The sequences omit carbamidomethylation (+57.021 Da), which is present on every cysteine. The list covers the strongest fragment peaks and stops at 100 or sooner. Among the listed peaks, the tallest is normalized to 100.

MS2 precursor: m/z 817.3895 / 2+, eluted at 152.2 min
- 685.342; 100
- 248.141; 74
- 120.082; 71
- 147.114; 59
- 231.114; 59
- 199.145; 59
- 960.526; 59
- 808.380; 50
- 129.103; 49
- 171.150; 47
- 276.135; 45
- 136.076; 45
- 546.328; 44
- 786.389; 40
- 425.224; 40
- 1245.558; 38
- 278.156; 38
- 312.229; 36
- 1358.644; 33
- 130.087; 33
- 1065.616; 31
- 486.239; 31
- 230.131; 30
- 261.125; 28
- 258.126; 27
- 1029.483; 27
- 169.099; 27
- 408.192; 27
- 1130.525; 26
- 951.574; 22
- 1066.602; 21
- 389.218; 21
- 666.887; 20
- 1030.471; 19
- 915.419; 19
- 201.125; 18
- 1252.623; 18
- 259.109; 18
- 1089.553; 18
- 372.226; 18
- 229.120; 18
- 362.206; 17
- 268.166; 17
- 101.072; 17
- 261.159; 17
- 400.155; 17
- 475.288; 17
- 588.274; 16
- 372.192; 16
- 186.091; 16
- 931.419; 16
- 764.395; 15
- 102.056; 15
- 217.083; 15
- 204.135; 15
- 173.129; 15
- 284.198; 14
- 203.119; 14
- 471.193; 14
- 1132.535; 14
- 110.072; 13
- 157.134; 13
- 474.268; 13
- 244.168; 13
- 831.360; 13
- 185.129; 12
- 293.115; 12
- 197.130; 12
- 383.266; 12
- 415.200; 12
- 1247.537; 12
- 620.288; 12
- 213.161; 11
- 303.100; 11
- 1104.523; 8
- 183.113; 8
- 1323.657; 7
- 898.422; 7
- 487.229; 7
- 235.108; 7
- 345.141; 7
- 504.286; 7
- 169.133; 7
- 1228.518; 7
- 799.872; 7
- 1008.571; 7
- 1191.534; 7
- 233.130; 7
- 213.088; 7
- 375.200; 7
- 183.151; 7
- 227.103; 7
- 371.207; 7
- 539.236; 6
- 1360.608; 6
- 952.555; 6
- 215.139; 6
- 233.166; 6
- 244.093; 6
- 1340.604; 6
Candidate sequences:
* QFLDTNETPYFMK: 0.99
Monoisotopic mass: 1632.7494 Da
Error: +9.2 ppm
Share of listed intensity explained: 53%
Bonds covered: 10 of 12
Precursor neutral mass: 1632.764 Da
Order taken from the database: Q1-F2, P9-Y10
What each peak is: 101.07 [a1], 102.06 [imm. E], 120.08 [imm. F], 129.10 [y1-H2O], 130.09 [y1-NH3], 136.08 [imm. Y], 147.11 [y1], 201.13 [internal-LD-CO], 217.08 [internal-DT], 229.12 [internal-LD], 244.09 [internal-NE], 248.14 [a2], 258.13 [b2-H2O], 259.11 [b2-NH3], 261.13 [y2-NH3], 276.14 [b2], 278.16 [y2], 345.14 [internal-TNE], 371.21 [b3-H2O], 372.19 [b3-NH3], 389.22 [b3], 408.19 [y3-NH3], 425.22 [y3], 486.24 [b4-H2O], 487.23 [b4-NH3], 539.24 [internal-PYFM], 588.27 [b5-NH3], 685.34 [y5], 786.39 [y6], 808.38 [precursor-H2O++], 831.36 [b7-NH3], 898.42 [y7-NH3], 915.42 [y7], 931.42 [b8-H2O], 1029.48 [y8], 1130.53 [y9], 1191.53 [b10-H2O], 1228.52 [y10-NH3], 1245.56 [y10], 1340.60 [y11-H2O], 1358.64 [y11]

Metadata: The sample analysed here came from Homo sapiens. Recorded for this sample: method: Q Exactive, LC-MS/MS. Fragmentation mode: HCD.